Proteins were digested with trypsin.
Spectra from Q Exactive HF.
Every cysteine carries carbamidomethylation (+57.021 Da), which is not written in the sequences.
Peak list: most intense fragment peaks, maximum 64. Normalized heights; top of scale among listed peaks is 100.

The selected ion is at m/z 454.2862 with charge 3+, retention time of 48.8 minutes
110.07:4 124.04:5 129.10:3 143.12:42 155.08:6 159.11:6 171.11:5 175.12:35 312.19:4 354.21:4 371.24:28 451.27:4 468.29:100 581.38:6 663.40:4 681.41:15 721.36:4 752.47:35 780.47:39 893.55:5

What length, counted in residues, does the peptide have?
Peptide length = 13 residues.

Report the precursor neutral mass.
1359.837 Da [(m/z − 1.00728) × 3].

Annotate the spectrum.
- a2, 143.12
- internal PG, 155.08
- b2, 171.11
- y1, 175.12
- y3-NH3, 354.21
- y3, 371.24
- y4-NH3, 451.27
- y4, 468.29
- y5, 581.38
- b7, 681.41
- b8, 780.47
- b9, 893.55

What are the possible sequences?
GILRPGSVLPPVR (99%)

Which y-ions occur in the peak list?
y1, y3, y4 and y5.

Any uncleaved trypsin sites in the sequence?
No.

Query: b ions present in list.
b2, b7, b8 and b9.

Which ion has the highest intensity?
m/z: 468.29 | Ion: y4 | Description: the last 4 residues (PPVR), charge 1+